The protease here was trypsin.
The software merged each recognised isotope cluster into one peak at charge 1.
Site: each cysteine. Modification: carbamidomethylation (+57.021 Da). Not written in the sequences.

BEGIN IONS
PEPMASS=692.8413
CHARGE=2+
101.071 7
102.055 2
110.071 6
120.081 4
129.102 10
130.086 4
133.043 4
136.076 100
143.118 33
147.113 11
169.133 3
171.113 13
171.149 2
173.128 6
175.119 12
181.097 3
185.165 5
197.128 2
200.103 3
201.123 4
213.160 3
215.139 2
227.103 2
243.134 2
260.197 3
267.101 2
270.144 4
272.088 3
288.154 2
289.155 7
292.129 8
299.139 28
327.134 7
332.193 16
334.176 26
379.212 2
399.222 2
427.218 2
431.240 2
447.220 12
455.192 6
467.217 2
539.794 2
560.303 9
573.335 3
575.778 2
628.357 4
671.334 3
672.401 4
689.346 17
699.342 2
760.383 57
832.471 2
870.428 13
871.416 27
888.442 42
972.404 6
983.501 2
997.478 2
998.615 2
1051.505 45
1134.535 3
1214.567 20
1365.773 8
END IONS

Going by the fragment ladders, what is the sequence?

Precursor (2+) at m/z 692.8413: neutral mass 1383.668 Da.

y-ion series, C-terminus onward, starting at 19.018 (water plus a proton):
y1 147.113: +128.095 = K
y3 332.193: +185.080 = a mass that would fit A + N, or G + Q
y4 447.220: +115.027 = D
y5 560.303: +113.083 = L/I
y6 689.346: +129.043 = E
y7 760.383: +71.037 = A
y8 888.442: +128.059 = Q
y9 1051.505: +163.063 = Y
y10 1214.567: +163.062 = Y
Remaining mass between the last y ion and MH+: 170.11 = a mass that would fit A + V, or G + L/I

Start at 1.007 (a proton) and follow the b series from the N-terminus:
b2 171.113: +170.106 = a mass that would fit A + V, or G + L/I
b3 334.176: +163.063 = Y

Together the steps give {170.106}YYQAELD{185.080}K, with each open stretch written as its mass. L is written for L/I.

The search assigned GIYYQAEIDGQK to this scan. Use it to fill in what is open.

GI weighs 170.106, for the gap of 170.106.
GQ weighs 185.080, for the gap of 185.080.
Total: 1383.667 Da calculated, 1383.668 Da from the precursor.

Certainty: very strong, 99%
Ion assignments:
101.07: Q immonium
102.06: E immonium
129.10: y1-H2O
130.09: y1-NH3
136.08: Y immonium
143.12: a2
147.11: y1
171.11: b2
200.10: QA internal
215.14: EI-CO internal
243.13: EI internal
292.13: YQ internal
299.14: YY-CO internal
327.13: YY internal
332.19: y3
334.18: b3
447.22: y4
455.19: YYQ internal
560.30: y5
671.33: y6-H2O
689.35: y6
760.38: y7
870.43: y8-H2O
871.42: y8-NH3
888.44: y8
1051.51: y9
1214.57: y10